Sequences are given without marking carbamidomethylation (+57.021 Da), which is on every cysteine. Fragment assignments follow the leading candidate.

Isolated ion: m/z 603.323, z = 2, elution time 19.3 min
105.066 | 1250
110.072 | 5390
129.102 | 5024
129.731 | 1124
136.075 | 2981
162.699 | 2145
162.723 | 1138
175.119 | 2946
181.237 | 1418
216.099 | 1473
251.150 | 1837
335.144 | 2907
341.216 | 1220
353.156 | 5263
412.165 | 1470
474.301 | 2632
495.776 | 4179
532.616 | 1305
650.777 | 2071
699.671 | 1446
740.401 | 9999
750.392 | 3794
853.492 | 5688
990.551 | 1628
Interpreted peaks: 175.119 = y1 +R, 474.301 = y4 +VLS, 740.401 = y6 +HE, 853.492 = y7 +L, 990.551 = y8 +H, 495.776 = y8²⁺, 216.099 = b2 +SQ, 353.156 = b3 +H, 335.144 = b3-H2O, 251.150 = HL internal, 110.072 = imm H
Match: SQHLHEVLSR
P(correct): 99%
Not ruled out: none close
Calculated monoisotopic mass: 1204.6313 Da | Bond coverage: 5 of 9 | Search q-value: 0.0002 | Precursor neutral mass: 1204.631 Da

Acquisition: The sample was prepared from Homo sapiens. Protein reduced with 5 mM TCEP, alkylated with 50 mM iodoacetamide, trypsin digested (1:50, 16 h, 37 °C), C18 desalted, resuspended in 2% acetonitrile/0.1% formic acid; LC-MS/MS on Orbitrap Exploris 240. enzyme=trypsin. Data were collected with HCD fragmentation on Orbitrap Exploris 240.